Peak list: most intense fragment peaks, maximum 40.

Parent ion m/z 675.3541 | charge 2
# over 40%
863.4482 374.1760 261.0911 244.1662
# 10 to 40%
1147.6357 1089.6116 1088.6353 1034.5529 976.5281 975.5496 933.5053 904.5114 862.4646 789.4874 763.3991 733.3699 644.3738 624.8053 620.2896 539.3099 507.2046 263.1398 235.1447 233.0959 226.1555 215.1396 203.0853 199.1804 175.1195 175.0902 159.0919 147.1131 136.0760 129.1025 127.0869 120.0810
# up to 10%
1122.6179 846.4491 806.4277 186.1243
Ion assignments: 120.0810: F immonium, 129.1025: y1-H2O, 147.1131: y1, 226.1555: y2-H2O, 233.0959: a2, 244.1662: y2, 261.0911: b2, 374.1760: b3, 507.2046: internal-GC[+71.0371]QF, 806.4277: y6, 863.4482: y7, 976.5281: y8, 1089.6116: y9
Proposed sequence: MELLGC[+71.0371]QFIPK
Estimated probability: 70%
Measured neutral mass: 1348.694 Da

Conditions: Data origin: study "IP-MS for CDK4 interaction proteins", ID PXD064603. Species sampled: Homo sapiens. The sample: strain: HEK-293T; material: cells; genotype: Flag empty vector; treatment: anti-Flag immunoprecipitation; time: 48 h after transfection; extract: Flag M2-agarose pull-down, SDS-PAGE. Protease used: trypsin. These are HCD spectra acquired on Orbitrap Fusion Lumos.